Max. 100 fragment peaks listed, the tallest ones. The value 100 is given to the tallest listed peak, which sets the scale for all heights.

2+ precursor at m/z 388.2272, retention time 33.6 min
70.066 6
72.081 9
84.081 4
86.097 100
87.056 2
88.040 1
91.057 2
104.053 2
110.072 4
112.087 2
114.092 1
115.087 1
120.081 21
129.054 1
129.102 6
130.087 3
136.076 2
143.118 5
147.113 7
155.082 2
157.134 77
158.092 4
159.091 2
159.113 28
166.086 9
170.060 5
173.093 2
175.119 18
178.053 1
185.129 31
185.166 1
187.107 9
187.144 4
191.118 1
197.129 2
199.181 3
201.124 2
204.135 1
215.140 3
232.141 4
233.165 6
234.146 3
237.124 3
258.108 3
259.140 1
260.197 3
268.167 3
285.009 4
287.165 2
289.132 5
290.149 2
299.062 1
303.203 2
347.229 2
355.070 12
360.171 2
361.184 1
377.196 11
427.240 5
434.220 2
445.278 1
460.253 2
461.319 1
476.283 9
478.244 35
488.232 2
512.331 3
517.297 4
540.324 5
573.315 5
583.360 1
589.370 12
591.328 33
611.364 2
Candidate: ALLTAMR, probability 95%
Modified residues: none
Elemental formula: C33H62N10O9S
Monoisotopic mass: 774.4422 Da
Matched intensity: 59%
From protein: Adenosine deaminase (add, Q0RRG2)
Protein's organism: Frankia alni
Assigned peaks: [(86.097, "imm. L/I"), (157.134, "a2"), (478.244, "y4"), (591.328, "y5"), (185.129, "b2"), (175.119, "y1"), (377.196, "y3"), (573.315, "y5-H2O"), (289.132, "y2-NH3"), (158.092, "y1-NH3"), (187.144, "internal-LT-CO"), (215.140, "internal-LT"), (287.165, "y5-H2O++"), (360.171, "y3-NH3"), (112.087, "imm. R-NH3"), (155.082, "internal-TA-H2O"), (197.129, "internal-LT-H2O"), (104.053, "imm. M"), (173.093, "internal-TA")]

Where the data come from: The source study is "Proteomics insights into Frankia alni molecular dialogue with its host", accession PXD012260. Material from Frankia alni ACN14a was analysed. The proteins were cleaved with trypsin. Source instrument: Q Exactive.